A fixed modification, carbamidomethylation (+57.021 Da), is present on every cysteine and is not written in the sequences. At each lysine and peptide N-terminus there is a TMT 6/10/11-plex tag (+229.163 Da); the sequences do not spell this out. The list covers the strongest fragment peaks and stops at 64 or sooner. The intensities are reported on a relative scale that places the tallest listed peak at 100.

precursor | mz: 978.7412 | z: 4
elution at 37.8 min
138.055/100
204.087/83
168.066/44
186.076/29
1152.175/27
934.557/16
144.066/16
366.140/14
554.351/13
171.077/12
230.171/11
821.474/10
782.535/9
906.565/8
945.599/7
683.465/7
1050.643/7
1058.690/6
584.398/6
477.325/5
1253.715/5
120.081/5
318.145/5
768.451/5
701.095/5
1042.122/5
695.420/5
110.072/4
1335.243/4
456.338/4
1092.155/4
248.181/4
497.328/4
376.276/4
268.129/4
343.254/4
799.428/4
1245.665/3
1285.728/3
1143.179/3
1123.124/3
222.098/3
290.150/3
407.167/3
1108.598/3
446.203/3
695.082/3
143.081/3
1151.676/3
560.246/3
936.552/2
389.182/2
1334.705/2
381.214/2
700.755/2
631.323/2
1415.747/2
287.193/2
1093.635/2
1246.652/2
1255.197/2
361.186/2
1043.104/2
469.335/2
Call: LLQVVYLHSNNITK plus an N-glycan near 1810 Da; its composition is open, taking the precursor as the M+2 isotope peak (strong, 90%)
Precursor neutral mass: 3910.936 Da
Identified fragments: 376.276 [y1+ +K], 477.325 [y2+ +T], 343.254 [b1+ +L], 456.338 [b2+ +L], 584.398 [b3+ +Q], 683.465 [b4+ +V], 782.535 [b5+ +V], 945.599 [b6+ +Y], 1058.690 [b7+ +L], 287.193 [y3-NH3++], 138.055 [HexNAc fragment], 144.066 [HexNAc fragment], 168.066 [HexNAc-2H2O], 186.076 [HexNAc-H2O], 204.087 [HexNAc], 366.140 [HexHexNAc], 700.755 [Y0+++], 768.451 [Y1+++], 1050.643 [Y0++], 1152.175 [Y1++], 1253.715 [Y2++], 110.072 [Imm-H], 230.171 [intact tag], 701.095 [Y0+++ 13C]

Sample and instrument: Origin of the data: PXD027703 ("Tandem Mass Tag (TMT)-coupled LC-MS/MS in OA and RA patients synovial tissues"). Sample source (organism): Homo sapiens. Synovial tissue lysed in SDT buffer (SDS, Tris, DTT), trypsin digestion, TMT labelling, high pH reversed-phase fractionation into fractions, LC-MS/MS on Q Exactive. Conditions of this sample: run type: fraction series; material: synovial tissue; mixed groups: rheumatoid arthritis pools and osteoarthritis pools; extract: high pH reversed-phase peptide fraction. The peptides result from digestion with trypsin. Instrument = Q Exactive; fragmentation = HCD.